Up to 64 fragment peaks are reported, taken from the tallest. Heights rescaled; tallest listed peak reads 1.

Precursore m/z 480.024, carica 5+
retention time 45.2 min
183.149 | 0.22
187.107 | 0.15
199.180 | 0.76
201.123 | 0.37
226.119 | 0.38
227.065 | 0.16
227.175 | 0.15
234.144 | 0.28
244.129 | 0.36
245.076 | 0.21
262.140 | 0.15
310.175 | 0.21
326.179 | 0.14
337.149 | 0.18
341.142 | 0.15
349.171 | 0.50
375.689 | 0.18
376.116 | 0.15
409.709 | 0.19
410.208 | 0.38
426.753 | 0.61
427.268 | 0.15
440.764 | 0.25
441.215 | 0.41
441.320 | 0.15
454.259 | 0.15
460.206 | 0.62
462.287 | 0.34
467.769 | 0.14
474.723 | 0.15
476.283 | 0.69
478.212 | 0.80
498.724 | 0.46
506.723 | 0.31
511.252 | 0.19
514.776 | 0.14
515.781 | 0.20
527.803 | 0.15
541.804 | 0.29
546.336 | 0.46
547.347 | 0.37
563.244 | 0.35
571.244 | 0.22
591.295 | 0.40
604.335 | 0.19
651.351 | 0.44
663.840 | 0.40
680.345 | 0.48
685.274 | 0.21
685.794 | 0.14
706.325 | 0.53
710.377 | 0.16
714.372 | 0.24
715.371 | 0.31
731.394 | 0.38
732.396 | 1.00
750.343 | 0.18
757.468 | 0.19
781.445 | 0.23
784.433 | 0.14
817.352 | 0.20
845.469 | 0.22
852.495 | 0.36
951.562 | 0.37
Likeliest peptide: RRGHNEMDEPM[Oxidation]FTQPLMYK
Estimated probability: 0.70
Close rivals: RRGHNEM[Oxidation]DEPMFTQPLMYK (confidence 0.20)
The fragments leave the site open.
Protein's organism: Mus musculus
Observed mass: 2395.084 Da
Ion assignments for the first candidate: y2+ 310.175; y5++ 326.179; b6++ 375.689; y3+ 441.215; b8++ 498.724; b9++ 563.244; y5+ 651.351

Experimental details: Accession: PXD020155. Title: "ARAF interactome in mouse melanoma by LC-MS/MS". The sample under study is from Mus musculus. Conditions of this sample: strain: NRAS-mutated mouse melanoma cells; material: cultured melanoma cells; medium: HAM F-12 with 10% fetal bovine serum; extract: anti-ARAF immunoprecipitation, on-bead tryptic digest. The proteins underwent trypsin digestion. Mass spectrometer Q Exactive HF-X, fragmentation HCD.